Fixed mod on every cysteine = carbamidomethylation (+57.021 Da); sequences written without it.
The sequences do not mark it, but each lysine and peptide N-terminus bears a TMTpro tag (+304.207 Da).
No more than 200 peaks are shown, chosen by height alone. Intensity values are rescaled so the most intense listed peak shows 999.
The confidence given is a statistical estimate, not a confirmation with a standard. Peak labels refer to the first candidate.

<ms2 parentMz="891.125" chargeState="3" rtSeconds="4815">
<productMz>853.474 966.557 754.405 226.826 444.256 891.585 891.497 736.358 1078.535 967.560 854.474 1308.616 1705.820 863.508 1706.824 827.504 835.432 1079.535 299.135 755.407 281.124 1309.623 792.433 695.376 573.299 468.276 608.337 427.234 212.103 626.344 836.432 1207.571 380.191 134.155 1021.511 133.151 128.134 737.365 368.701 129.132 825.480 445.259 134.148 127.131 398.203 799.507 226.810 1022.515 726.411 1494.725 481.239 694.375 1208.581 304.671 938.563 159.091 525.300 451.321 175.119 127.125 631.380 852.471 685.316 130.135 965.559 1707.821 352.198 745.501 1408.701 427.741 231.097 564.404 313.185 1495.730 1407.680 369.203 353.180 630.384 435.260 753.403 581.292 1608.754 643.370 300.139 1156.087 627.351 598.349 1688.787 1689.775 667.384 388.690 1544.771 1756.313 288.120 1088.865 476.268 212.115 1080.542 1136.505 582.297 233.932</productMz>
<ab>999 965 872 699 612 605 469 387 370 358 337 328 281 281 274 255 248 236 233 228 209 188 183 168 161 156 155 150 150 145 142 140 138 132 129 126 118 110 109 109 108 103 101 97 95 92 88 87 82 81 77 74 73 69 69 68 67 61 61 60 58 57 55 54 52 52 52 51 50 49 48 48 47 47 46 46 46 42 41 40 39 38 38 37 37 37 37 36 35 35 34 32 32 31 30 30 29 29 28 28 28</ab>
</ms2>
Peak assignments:
y1 +R	175.119
y4 +PAT	444.256
y5 +E	573.299
y6 +Y	736.358
y7 +V	835.432
y8 +W	1021.511
y9 +G	1078.535
y10 +E	1207.571
y11 +T	1308.616
y12 +V	1407.680
y13 +S	1494.725
y14 +N	1608.754
y15 +P	1705.820
b1 +Y	468.276
b2 +G	525.300
b3 +T	626.344
b4 +Q	754.405
b5 +V	853.474
b6 +I	966.557
y4-NH3	427.234
y15-NH3	1688.787
b3-H2O	608.337
a3	598.349
a4	726.411
a5	825.480
a6	938.563
internal PN	212.103
internal TE	231.097
internal PNS-H2O	281.124
internal TEG	288.120
internal PNS	299.135
internal PNSV	398.203
immonium W	159.091
tag reporter	127.125
tag reporter	127.131
tag reporter	128.134
tag reporter	129.132
tag reporter	130.135
tag reporter	133.151
tag reporter	134.148
tag reporter	134.155
internal PNS isotope	300.139
y4 isotope	445.259
b3 isotope	627.351
y6 isotope	737.365
b4 isotope	755.407
y7 isotope	836.432
b5 isotope	854.474
b6 isotope	967.560
y8 isotope	1022.515
y9 isotope	1079.535
y9 2nd isotope	1080.542
y10 isotope	1208.581
y11 isotope	1309.623
y13 isotope	1495.730
y15 isotope	1706.824
y15 2nd isotope	1707.821
Peptide call: YGTQVIPNSVTEGWVYEPATR (prob. 99%)
Mods: only the fixed ones
Elemental formula: C115[13C]7H184N28[15N]2O37
Theoretical neutral mass: 2670.3614 Da
Matched intensity: 70%
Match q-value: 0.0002
Protein: VWFA domain-containing protein (Bd2368, Q6MKM0)
Location: 291-311
Protein's organism: Bdellovibrio bacteriovorus
Observed mass: 2670.353 Da

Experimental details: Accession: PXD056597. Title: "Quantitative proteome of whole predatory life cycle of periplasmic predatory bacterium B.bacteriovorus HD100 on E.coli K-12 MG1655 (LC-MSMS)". Sample origin: Bdellovibrio bacteriovorus HD100. The proteins had been digested by trypsin. Run on Orbitrap Fusion Lumos.